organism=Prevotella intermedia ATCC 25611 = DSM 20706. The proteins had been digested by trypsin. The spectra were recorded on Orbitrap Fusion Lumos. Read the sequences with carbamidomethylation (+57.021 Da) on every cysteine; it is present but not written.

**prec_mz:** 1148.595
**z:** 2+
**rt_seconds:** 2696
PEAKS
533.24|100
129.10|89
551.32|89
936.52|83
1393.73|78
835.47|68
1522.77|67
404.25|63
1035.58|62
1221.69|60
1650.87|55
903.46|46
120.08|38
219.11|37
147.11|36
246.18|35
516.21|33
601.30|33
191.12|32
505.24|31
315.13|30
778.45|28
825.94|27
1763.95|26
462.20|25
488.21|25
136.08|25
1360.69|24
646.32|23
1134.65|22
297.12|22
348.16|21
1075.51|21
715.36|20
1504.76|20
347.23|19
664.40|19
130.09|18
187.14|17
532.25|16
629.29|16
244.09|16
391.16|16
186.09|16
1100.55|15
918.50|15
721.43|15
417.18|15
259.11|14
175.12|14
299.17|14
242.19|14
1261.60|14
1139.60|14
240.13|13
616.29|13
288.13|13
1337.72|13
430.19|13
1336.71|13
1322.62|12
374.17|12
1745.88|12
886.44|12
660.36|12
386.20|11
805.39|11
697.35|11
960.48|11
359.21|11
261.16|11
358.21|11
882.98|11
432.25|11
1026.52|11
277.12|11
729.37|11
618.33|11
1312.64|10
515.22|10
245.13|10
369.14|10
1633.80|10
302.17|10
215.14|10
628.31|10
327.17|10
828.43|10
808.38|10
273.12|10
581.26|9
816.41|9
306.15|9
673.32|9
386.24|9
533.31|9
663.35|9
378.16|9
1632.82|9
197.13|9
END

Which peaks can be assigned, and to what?
y1 147.11, y2 246.18, y3 347.23, y4 404.25, y5 551.32, y6 664.40, y7 721.43, y8 778.45, y9 835.47, y10 936.52, y11 1035.58, y12 1134.65, y13 1221.69, y14 1336.71, y15 1393.73, y16 1522.77, y17 1650.87, y17++ 825.94, y18 1763.95, b2 219.11, b3 348.16, b4 462.20, b5 533.24, b6 646.32, b8 903.46, b9 960.48, b10 1075.51, b12 1261.60, b18 1745.88, y1-H2O 129.10, y1-NH3 130.09, y4-H2O 386.24, y5-H2O 533.31, y10-H2O 918.50, y16-H2O 1504.76, b5-H2O 515.22, b5-NH3 516.21, b6-H2O 628.31, b6-NH3 629.29, b17-NH3++ 808.38, a2 191.12, a5 505.24, a6 618.33, precursor-H2O++ 1139.60, NA internal 186.09, LK internal 242.19, Q[Deamidated]N internal 244.09, IF internal 261.16, TGGG internal 273.12, FQ[Deamidated] internal 277.12, FGT-H2O internal 288.13, NAL internal 299.17, FGT internal 306.15, Q[Deamidated]NA internal 315.13, FQ[Deamidated]N internal 391.16, KEGD internal 430.19, imm. F 120.08, y14 13C 1337.72

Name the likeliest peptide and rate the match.
- AFQ[Deamidated]NALKEGDSVVTGGGIFGTVK (confidence 98%)

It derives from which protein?
Sec translocon accessory complex subunit YajC (yajC, A0A1P8JK14), residues 49 to 71.

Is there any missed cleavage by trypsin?
It contains 1, located after K7.

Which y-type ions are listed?
y1, y2, y3, y4, y5, y6, y7, y8, y9, y10, y11, y12, y13, y14, y15, y16, y17 and y18.